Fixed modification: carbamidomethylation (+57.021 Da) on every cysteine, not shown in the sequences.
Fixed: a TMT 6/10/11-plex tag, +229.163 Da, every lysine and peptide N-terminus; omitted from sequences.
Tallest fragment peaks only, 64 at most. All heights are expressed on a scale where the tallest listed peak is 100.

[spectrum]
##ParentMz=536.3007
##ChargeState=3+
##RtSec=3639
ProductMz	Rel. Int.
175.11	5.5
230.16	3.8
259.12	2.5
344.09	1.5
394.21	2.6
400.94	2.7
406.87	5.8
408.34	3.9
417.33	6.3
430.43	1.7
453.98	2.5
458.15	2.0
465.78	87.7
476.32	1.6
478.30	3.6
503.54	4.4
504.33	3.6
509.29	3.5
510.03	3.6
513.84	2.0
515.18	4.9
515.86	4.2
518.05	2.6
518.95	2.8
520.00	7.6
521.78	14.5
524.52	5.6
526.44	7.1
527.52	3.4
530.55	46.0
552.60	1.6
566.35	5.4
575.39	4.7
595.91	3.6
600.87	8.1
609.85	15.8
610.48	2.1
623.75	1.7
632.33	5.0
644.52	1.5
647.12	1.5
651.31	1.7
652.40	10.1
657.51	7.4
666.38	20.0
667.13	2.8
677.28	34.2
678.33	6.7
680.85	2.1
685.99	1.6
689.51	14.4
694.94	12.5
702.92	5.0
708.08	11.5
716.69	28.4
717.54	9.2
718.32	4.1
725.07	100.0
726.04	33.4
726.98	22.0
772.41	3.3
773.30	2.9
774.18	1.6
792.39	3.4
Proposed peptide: NNKDSNSLTR (prob. 0.99)
Mods: only the fixed ones
Chemical formula: C60[13C]8H117N19[15N]2O23
Mass error: -2.3 ppm
Intensity explained: 44%
Backbone bonds with an ion: 8 of 9
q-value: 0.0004
Protein match: Fibrinogen alpha chain (Fga, P06399)
Residues: 99-108
Precursor neutral mass: 1605.880 Da
Residues the ladder does not order: N6-S7
Fragment matches:
175.11,y1
465.78,b4^2
509.29,b5^2
530.55,p-18^3
575.39,y8^2
600.87,b7-18^2
609.85,b7^2
632.33,y9^2
666.38,b8^2
677.28,y6
678.33,y6 13C
708.08,b9-18^2
716.69,b9^2
792.39,y7

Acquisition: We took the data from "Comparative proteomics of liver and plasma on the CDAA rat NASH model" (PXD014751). Sampled organism(s): Rattus norvegicus. The sample: strain: Han Wistar (RjHan:WI); time: 12 weeks on diet; diet: CDAA and CSAA animals mixed in one TMT plex. Peptides were generated by digestion with trypsin. Fragmentation was carried out by CID, with Orbitrap Fusion Lumos as the instrument. Fragment tolerance: 0.5 m/z.